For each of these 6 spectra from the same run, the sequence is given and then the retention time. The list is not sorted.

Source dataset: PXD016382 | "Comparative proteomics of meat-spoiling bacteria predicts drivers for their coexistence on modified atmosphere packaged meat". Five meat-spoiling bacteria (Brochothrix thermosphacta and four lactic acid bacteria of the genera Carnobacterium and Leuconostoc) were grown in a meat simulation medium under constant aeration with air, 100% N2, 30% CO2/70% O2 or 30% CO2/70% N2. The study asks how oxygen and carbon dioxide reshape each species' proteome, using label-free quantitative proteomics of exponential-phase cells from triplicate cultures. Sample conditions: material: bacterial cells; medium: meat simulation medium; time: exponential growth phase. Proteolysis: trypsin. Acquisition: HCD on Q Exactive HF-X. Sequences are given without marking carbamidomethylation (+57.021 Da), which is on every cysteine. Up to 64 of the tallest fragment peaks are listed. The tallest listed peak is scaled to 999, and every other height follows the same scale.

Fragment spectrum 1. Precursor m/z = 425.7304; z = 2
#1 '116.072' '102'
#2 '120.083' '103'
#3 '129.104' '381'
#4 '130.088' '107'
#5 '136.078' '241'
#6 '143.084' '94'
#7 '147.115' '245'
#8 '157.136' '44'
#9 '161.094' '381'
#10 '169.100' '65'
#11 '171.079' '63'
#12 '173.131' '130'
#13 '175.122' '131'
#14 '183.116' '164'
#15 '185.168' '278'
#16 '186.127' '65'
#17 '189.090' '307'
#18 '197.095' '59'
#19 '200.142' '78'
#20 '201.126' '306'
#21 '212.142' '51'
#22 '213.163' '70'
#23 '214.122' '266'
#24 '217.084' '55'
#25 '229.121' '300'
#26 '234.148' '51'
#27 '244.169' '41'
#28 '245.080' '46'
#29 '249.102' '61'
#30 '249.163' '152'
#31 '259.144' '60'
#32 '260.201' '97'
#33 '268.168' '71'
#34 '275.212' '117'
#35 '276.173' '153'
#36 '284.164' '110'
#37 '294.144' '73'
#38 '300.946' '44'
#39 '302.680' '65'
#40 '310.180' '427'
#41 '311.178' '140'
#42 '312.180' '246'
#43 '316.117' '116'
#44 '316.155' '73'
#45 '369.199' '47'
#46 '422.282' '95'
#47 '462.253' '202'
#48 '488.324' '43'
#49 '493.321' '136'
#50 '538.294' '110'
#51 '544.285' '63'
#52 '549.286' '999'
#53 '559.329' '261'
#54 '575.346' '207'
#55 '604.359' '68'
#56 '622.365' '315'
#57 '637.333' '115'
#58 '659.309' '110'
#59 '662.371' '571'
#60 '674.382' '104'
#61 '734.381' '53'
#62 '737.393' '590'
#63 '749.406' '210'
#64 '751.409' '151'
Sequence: TSISWTR
Posterior probability: 99%
Matched peaks:
#1 '116.072' '102' (?)
#2 '120.083' '103' (?)
#3 '129.104' '381' (?)
#4 '130.088' '107' (?)
#5 '136.078' '241' (?)
#6 '143.084' '94' (?)
#7 '147.115' '245' (?)
#8 '157.136' '44' (?)
#9 '161.094' '381' (a2)
#10 '169.100' '65' (?)
#11 '171.079' '63' (b2-H2O)
#12 '173.131' '130' (?)
#13 '175.122' '131' (y1)
#14 '183.116' '164' (?)
#15 '185.168' '278' (?)
#16 '186.127' '65' (?)
#17 '189.090' '307' (b2)
#18 '197.095' '59' (?)
#19 '200.142' '78' (?)
#20 '201.126' '306' (?)
#21 '212.142' '51' (?)
#22 '213.163' '70' (?)
#23 '214.122' '266' (?)
#24 '217.084' '55' (?)
#25 '229.121' '300' (?)
#26 '234.148' '51' (?)
#27 '244.169' '41' (?)
#28 '245.080' '46' (?)
#29 '249.102' '61' (?)
#30 '249.163' '152' (?)
#31 '259.144' '60' (y2-NH3)
#32 '260.201' '97' (?)
#33 '268.168' '71' (?)
#34 '275.212' '117' (?)
#35 '276.173' '153' (y2)
#36 '284.164' '110' (b3-H2O)
#37 '294.144' '73' (?)
#38 '300.946' '44' (?)
#39 '302.680' '65' (?)
#40 '310.180' '427' (?)
#41 '311.178' '140' (?)
#42 '312.180' '246' (?)
#43 '316.117' '116' (?)
#44 '316.155' '73' (?)
#45 '369.199' '47' (?)
#46 '422.282' '95' (?)
#47 '462.253' '202' (y3)
#48 '488.324' '43' (?)
#49 '493.321' '136' (?)
#50 '538.294' '110' (?)
#51 '544.285' '63' (?)
#52 '549.286' '999' (y4)
#53 '559.329' '261' (?)
#54 '575.346' '207' (?)
#55 '604.359' '68' (?)
#56 '622.365' '315' (?)
#57 '637.333' '115' (?)
#58 '659.309' '110' (?)
#59 '662.371' '571' (y5)
#60 '674.382' '104' (?)
#61 '734.381' '53' (?)
#62 '737.393' '590' (?)
#63 '749.406' '210' (y6)
#64 '751.409' '151' (?)
Recorded at 37.4 min

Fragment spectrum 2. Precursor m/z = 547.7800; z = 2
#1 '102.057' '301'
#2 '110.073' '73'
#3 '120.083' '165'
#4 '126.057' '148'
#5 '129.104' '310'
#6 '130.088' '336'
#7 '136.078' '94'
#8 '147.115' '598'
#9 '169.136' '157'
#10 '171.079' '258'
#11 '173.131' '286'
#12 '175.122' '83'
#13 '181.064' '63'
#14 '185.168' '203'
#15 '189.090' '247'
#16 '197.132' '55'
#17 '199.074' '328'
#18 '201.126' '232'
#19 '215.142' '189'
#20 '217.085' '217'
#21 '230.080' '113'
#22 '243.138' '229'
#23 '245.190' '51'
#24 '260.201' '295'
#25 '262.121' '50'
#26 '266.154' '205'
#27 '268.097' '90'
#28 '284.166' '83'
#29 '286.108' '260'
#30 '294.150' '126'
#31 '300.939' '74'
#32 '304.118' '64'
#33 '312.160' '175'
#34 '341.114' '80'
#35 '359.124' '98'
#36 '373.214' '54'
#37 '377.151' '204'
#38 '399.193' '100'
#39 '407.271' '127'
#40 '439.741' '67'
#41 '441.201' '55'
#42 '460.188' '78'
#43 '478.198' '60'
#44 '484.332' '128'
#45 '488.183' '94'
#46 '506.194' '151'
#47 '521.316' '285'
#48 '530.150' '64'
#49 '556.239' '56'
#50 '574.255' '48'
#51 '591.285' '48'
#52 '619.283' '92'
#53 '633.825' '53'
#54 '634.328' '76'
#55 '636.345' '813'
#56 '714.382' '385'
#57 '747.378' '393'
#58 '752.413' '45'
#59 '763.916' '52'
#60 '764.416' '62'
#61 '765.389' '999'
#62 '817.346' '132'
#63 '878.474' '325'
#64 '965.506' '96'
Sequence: ESLEDNFIK
Posterior probability: 99%
Matched peaks:
#1 '102.057' '301' (a1)
#2 '110.073' '73' (?)
#3 '120.083' '165' (Imm-F)
#4 '126.057' '148' (?)
#5 '129.104' '310' (y1-H2O)
#6 '130.088' '336' (y1-NH3)
#7 '136.078' '94' (?)
#8 '147.115' '598' (y1)
#9 '169.136' '157' (?)
#10 '171.079' '258' (?)
#11 '173.131' '286' (internal SL-CO)
#12 '175.122' '83' (?)
#13 '181.064' '63' (?)
#14 '185.168' '203' (?)
#15 '189.090' '247' (a2)
#16 '197.132' '55' (?)
#17 '199.074' '328' (b2-H2O)
#18 '201.126' '232' (internal SL)
#19 '215.142' '189' (internal LE-CO)
#20 '217.085' '217' (b2)
#21 '230.080' '113' (internal DN)
#22 '243.138' '229' (internal LE)
#23 '245.190' '51' (?)
#24 '260.201' '295' (y2)
#25 '262.121' '50' (internal NF)
#26 '266.154' '205' (?)
#27 '268.097' '90' (?)
#28 '284.166' '83' (?)
#29 '286.108' '260' (?)
#30 '294.150' '126' (?)
#31 '300.939' '74' (?)
#32 '304.118' '64' (?)
#33 '312.160' '175' (b3-H2O)
#34 '341.114' '80' (internal EDN-H2O)
#35 '359.124' '98' (internal EDN)
#36 '373.214' '54' (?)
#37 '377.151' '204' (internal DNF)
#38 '399.193' '100' (?)
#39 '407.271' '127' (y3)
#40 '439.741' '67' (y7 2+)
#41 '441.201' '55' (b4-H2O)
#42 '460.188' '78' (?)
#43 '478.198' '60' (?)
#44 '484.332' '128' (?)
#45 '488.183' '94' (?)
#46 '506.194' '151' (internal EDNF)
#47 '521.316' '285' (y4)
#48 '530.150' '64' (?)
#49 '556.239' '56' (?)
#50 '574.255' '48' (?)
#51 '591.285' '48' (?)
#52 '619.283' '92' (?)
#53 '633.825' '53' (?)
#54 '634.328' '76' (?)
#55 '636.345' '813' (y5)
#56 '714.382' '385' (?)
#57 '747.378' '393' (y6-H2O)
#58 '752.413' '45' (?)
#59 '763.916' '52' (?)
#60 '764.416' '62' (?)
#61 '765.389' '999' (y6)
#62 '817.346' '132' (b7-H2O)
#63 '878.474' '325' (y7)
#64 '965.506' '96' (y8)
Recorded at 45.2 min

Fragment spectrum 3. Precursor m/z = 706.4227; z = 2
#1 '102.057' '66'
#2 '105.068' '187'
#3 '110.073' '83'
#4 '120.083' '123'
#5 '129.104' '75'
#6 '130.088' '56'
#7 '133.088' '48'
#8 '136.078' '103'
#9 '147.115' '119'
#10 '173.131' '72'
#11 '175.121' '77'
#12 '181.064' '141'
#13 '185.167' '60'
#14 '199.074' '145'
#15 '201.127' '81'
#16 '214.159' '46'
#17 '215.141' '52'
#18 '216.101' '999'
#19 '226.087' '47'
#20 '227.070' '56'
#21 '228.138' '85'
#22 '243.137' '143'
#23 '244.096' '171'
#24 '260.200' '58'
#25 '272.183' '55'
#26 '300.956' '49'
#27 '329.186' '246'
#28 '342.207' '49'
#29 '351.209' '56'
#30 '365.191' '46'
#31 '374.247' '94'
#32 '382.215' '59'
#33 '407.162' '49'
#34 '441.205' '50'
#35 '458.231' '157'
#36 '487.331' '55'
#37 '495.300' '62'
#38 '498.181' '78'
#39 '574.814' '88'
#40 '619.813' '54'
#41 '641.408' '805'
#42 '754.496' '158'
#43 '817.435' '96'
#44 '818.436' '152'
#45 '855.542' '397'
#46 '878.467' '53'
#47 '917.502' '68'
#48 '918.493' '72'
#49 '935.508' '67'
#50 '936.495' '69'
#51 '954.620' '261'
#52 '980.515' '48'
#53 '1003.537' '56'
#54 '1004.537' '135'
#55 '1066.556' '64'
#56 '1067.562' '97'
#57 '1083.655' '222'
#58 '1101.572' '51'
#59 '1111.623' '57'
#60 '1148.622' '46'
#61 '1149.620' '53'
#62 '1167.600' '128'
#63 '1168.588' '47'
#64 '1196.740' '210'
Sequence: SQLEVTLPGLNLK
Posterior probability: 99%
Matched peaks:
#1 '102.057' '66' (Imm-E)
#2 '105.068' '187' (?)
#3 '110.073' '83' (?)
#4 '120.083' '123' (?)
#5 '129.104' '75' (y1-H2O)
#6 '130.088' '56' (y1-NH3)
#7 '133.088' '48' (?)
#8 '136.078' '103' (?)
#9 '147.115' '119' (y1)
#10 '173.131' '72' (internal VT-CO)
#11 '175.121' '77' (?)
#12 '181.064' '141' (?)
#13 '185.167' '60' (?)
#14 '199.074' '145' (b2-NH3)
#15 '201.127' '81' (internal VT)
#16 '214.159' '46' (?)
#17 '215.141' '52' (internal TL)
#18 '216.101' '999' (b2)
#19 '226.087' '47' (?)
#20 '227.070' '56' (?)
#21 '228.138' '85' (internal LN)
#22 '243.137' '143' (internal LE)
#23 '244.096' '171' (?)
#24 '260.200' '58' (y2)
#25 '272.183' '55' (?)
#26 '300.956' '49' (?)
#27 '329.186' '246' (b3)
#28 '342.207' '49' (internal LEV)
#29 '351.209' '56' (?)
#30 '365.191' '46' (?)
#31 '374.247' '94' (y3)
#32 '382.215' '59' (internal PGLN)
#33 '407.162' '49' (?)
#34 '441.205' '50' (b4-NH3)
#35 '458.231' '157' (b4)
#36 '487.331' '55' (y4)
#37 '495.300' '62' (internal PGLNL)
#38 '498.181' '78' (?)
#39 '574.814' '88' (?)
#40 '619.813' '54' (?)
#41 '641.408' '805' (y6)
#42 '754.496' '158' (y7)
#43 '817.435' '96' (?)
#44 '818.436' '152' (?)
#45 '855.542' '397' (y8)
#46 '878.467' '53' (?)
#47 '917.502' '68' (?)
#48 '918.493' '72' (?)
#49 '935.508' '67' (?)
#50 '936.495' '69' (?)
#51 '954.620' '261' (y9)
#52 '980.515' '48' (?)
#53 '1003.537' '56' (?)
#54 '1004.537' '135' (?)
#55 '1066.556' '64' (?)
#56 '1067.562' '97' (?)
#57 '1083.655' '222' (y10)
#58 '1101.572' '51' (?)
#59 '1111.623' '57' (?)
#60 '1148.622' '46' (?)
#61 '1149.620' '53' (?)
#62 '1167.600' '128' (?)
#63 '1168.588' '47' (?)
#64 '1196.740' '210' (y11)
Recorded at 57.4 min

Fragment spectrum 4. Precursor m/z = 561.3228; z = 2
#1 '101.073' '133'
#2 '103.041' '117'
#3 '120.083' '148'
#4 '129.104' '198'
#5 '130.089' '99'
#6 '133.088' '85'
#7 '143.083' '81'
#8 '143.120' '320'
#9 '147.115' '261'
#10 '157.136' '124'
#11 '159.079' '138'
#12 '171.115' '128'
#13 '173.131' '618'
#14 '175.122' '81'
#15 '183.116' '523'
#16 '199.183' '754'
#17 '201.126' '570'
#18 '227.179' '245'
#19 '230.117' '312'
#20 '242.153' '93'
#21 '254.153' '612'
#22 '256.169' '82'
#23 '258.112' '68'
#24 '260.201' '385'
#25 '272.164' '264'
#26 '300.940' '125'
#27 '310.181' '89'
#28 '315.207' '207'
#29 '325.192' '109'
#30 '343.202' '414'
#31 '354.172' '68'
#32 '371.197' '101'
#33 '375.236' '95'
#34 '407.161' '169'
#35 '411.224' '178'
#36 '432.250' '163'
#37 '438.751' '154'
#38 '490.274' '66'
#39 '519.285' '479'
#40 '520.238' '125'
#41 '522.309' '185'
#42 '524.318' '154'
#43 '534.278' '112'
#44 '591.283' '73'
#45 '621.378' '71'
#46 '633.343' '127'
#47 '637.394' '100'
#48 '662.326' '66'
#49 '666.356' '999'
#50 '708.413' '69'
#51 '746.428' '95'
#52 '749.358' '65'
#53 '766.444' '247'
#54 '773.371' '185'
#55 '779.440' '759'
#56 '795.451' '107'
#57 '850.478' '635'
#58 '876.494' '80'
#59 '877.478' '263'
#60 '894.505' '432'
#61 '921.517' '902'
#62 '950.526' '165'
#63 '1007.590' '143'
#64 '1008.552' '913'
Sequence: ISAALFSGDIK
Posterior probability: 99%
Matched peaks:
#1 '101.073' '133' (?)
#2 '103.041' '117' (?)
#3 '120.083' '148' (Imm-F)
#4 '129.104' '198' (y1-H2O)
#5 '130.089' '99' (y1-NH3)
#6 '133.088' '85' (?)
#7 '143.083' '81' (internal AA)
#8 '143.120' '320' (?)
#9 '147.115' '261' (y1)
#10 '157.136' '124' (?)
#11 '159.079' '138' (internal SA)
#12 '171.115' '128' (?)
#13 '173.131' '618' (a2)
#14 '175.122' '81' (?)
#15 '183.116' '523' (b2-H2O)
#16 '199.183' '754' (?)
#17 '201.126' '570' (b2)
#18 '227.179' '245' (?)
#19 '230.117' '312' (internal SAA)
#20 '242.153' '93' (?)
#21 '254.153' '612' (b3-H2O)
#22 '256.169' '82' (internal AAL)
#23 '258.112' '68' (?)
#24 '260.201' '385' (y2)
#25 '272.164' '264' (b3)
#26 '300.940' '125' (?)
#27 '310.181' '89' (?)
#28 '315.207' '207' (a4)
#29 '325.192' '109' (b4-H2O)
#30 '343.202' '414' (b4)
#31 '354.172' '68' (?)
#32 '371.197' '101' (?)
#33 '375.236' '95' (?)
#34 '407.161' '169' (internal FSGD)
#35 '411.224' '178' (?)
#36 '432.250' '163' (y4)
#37 '438.751' '154' (?)
#38 '490.274' '66' (?)
#39 '519.285' '479' (y5)
#40 '520.238' '125' (?)
#41 '522.309' '185' (?)
#42 '524.318' '154' (?)
#43 '534.278' '112' (?)
#44 '591.283' '73' (?)
#45 '621.378' '71' (?)
#46 '633.343' '127' (?)
#47 '637.394' '100' (?)
#48 '662.326' '66' (?)
#49 '666.356' '999' (y6)
#50 '708.413' '69' (?)
#51 '746.428' '95' (?)
#52 '749.358' '65' (?)
#53 '766.444' '247' (?)
#54 '773.371' '185' (?)
#55 '779.440' '759' (y7)
#56 '795.451' '107' (?)
#57 '850.478' '635' (y8)
#58 '876.494' '80' (?)
#59 '877.478' '263' (?)
#60 '894.505' '432' (?)
#61 '921.517' '902' (y9)
#62 '950.526' '165' (?)
#63 '1007.590' '143' (?)
#64 '1008.552' '913' (y10)
Recorded at 50.5 min

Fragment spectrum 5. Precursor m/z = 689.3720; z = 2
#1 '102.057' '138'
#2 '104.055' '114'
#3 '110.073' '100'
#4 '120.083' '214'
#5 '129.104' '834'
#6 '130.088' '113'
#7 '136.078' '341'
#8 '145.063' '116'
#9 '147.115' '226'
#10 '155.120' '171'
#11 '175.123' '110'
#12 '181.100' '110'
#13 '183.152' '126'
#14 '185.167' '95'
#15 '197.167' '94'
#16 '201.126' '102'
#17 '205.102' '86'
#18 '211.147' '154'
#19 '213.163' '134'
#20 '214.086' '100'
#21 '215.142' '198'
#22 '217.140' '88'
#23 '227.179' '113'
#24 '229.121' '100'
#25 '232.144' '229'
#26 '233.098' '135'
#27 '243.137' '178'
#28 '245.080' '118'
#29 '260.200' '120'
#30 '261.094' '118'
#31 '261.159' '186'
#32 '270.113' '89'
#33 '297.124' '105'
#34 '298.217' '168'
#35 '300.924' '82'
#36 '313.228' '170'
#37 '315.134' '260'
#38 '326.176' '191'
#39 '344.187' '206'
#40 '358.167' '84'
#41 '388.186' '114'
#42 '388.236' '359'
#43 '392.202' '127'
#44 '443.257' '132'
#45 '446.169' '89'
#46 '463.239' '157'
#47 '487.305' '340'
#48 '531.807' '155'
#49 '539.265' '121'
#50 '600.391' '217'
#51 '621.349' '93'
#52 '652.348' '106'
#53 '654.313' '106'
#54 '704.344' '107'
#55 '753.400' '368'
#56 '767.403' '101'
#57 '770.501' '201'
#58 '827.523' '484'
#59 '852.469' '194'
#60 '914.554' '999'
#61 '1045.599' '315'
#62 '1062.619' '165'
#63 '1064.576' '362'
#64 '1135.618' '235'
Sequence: SGSTMSGGLIVGVGR
Posterior probability: 99%
Matched peaks:
#1 '102.057' '138' (?)
#2 '104.055' '114' (Imm-M)
#3 '110.073' '100' (?)
#4 '120.083' '214' (?)
#5 '129.104' '834' (?)
#6 '130.088' '113' (?)
#7 '136.078' '341' (?)
#8 '145.063' '116' (b2)
#9 '147.115' '226' (?)
#10 '155.120' '171' (?)
#11 '175.123' '110' (y1)
#12 '181.100' '110' (?)
#13 '183.152' '126' (?)
#14 '185.167' '95' (?)
#15 '197.167' '94' (?)
#16 '201.126' '102' (?)
#17 '205.102' '86' (?)
#18 '211.147' '154' (?)
#19 '213.163' '134' (?)
#20 '214.086' '100' (b3-H2O)
#21 '215.142' '198' (?)
#22 '217.140' '88' (?)
#23 '227.179' '113' (?)
#24 '229.121' '100' (?)
#25 '232.144' '229' (y2)
#26 '233.098' '135' (?)
#27 '243.137' '178' (?)
#28 '245.080' '118' (?)
#29 '260.200' '120' (?)
#30 '261.094' '118' (?)
#31 '261.159' '186' (?)
#32 '270.113' '89' (?)
#33 '297.124' '105' (?)
#34 '298.217' '168' (?)
#35 '300.924' '82' (?)
#36 '313.228' '170' (?)
#37 '315.134' '260' (b4-H2O)
#38 '326.176' '191' (?)
#39 '344.187' '206' (?)
#40 '358.167' '84' (?)
#41 '388.186' '114' (?)
#42 '388.236' '359' (y4)
#43 '392.202' '127' (?)
#44 '443.257' '132' (?)
#45 '446.169' '89' (?)
#46 '463.239' '157' (?)
#47 '487.305' '340' (y5)
#48 '531.807' '155' (?)
#49 '539.265' '121' (?)
#50 '600.391' '217' (y6)
#51 '621.349' '93' (?)
#52 '652.348' '106' (?)
#53 '654.313' '106' (?)
#54 '704.344' '107' (?)
#55 '753.400' '368' (?)
#56 '767.403' '101' (?)
#57 '770.501' '201' (y8)
#58 '827.523' '484' (y9)
#59 '852.469' '194' (?)
#60 '914.554' '999' (y10)
#61 '1045.599' '315' (y11)
#62 '1062.619' '165' (?)
#63 '1064.576' '362' (?)
#64 '1135.618' '235' (?)
Probably mixed in: EGEPLVTIYSNR/2 at m/z 689.36, with y4 539.27, y5 652.35, y6 753.40, y7 852.47
Recorded at 46.5 min

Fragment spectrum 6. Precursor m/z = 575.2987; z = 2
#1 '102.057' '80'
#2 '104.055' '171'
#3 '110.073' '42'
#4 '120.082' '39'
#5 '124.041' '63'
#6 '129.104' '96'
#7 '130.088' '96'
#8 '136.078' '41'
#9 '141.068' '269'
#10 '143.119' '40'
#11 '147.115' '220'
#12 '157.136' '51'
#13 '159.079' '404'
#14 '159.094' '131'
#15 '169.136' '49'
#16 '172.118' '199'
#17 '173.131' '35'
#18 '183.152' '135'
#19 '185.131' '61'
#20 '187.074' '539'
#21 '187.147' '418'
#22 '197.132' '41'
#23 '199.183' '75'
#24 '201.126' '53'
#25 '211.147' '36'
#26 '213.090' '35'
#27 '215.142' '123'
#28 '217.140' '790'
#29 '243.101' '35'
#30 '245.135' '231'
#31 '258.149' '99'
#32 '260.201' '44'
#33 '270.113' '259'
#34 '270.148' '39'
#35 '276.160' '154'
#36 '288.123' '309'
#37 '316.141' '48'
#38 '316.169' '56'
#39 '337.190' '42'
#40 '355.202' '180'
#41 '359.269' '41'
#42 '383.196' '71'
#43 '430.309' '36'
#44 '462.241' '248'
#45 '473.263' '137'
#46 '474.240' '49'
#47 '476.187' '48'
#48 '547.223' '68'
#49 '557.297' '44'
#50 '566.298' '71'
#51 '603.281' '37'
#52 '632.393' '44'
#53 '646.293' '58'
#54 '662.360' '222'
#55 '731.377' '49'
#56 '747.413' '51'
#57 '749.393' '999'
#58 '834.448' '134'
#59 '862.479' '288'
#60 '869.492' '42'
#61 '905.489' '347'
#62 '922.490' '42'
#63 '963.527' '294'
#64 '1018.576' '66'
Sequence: GETLSSLWEK
Posterior probability: 90%
Matched peaks:
#1 '102.057' '80' (Imm-E)
#2 '104.055' '171' (?)
#3 '110.073' '42' (?)
#4 '120.082' '39' (?)
#5 '124.041' '63' (?)
#6 '129.104' '96' (y1-H2O)
#7 '130.088' '96' (y1-NH3)
#8 '136.078' '41' (?)
#9 '141.068' '269' (?)
#10 '143.119' '40' (?)
#11 '147.115' '220' (y1)
#12 '157.136' '51' (?)
#13 '159.079' '404' (a2)
#14 '159.094' '131' (Imm-W)
#15 '169.136' '49' (?)
#16 '172.118' '199' (?)
#17 '173.131' '35' (internal LS-CO)
#18 '183.152' '135' (?)
#19 '185.131' '61' (?)
#20 '187.074' '539' (b2)
#21 '187.147' '418' (internal TL-CO)
#22 '197.132' '41' (internal TL-H2O)
#23 '199.183' '75' (?)
#24 '201.126' '53' (internal LS)
#25 '211.147' '36' (?)
#26 '213.090' '35' (?)
#27 '215.142' '123' (internal TL)
#28 '217.140' '790' (?)
#29 '243.101' '35' (?)
#30 '245.135' '231' (?)
#31 '258.149' '99' (y2-H2O)
#32 '260.201' '44' (?)
#33 '270.113' '259' (b3-H2O)
#34 '270.148' '39' (?)
#35 '276.160' '154' (y2)
#36 '288.123' '309' (b3)
#37 '316.141' '48' (?)
#38 '316.169' '56' (?)
#39 '337.190' '42' (?)
#40 '355.202' '180' (?)
#41 '359.269' '41' (?)
#42 '383.196' '71' (b4-H2O)
#43 '430.309' '36' (?)
#44 '462.241' '248' (y3)
#45 '473.263' '137' (y8-H2O 2+)
#46 '474.240' '49' (internal SSLW)
#47 '476.187' '48' (?)
#48 '547.223' '68' (?)
#49 '557.297' '44' (?)
#50 '566.298' '71' (precursor-H2O 2+)
#51 '603.281' '37' (?)
#52 '632.393' '44' (?)
#53 '646.293' '58' (?)
#54 '662.360' '222' (y5)
#55 '731.377' '49' (y6-H2O)
#56 '747.413' '51' (?)
#57 '749.393' '999' (y6)
#58 '834.448' '134' (?)
#59 '862.479' '288' (y7)
#60 '869.492' '42' (?)
#61 '905.489' '347' (?)
#62 '922.490' '42' (?)
#63 '963.527' '294' (y8)
#64 '1018.576' '66' (?)
Recorded at 50.0 min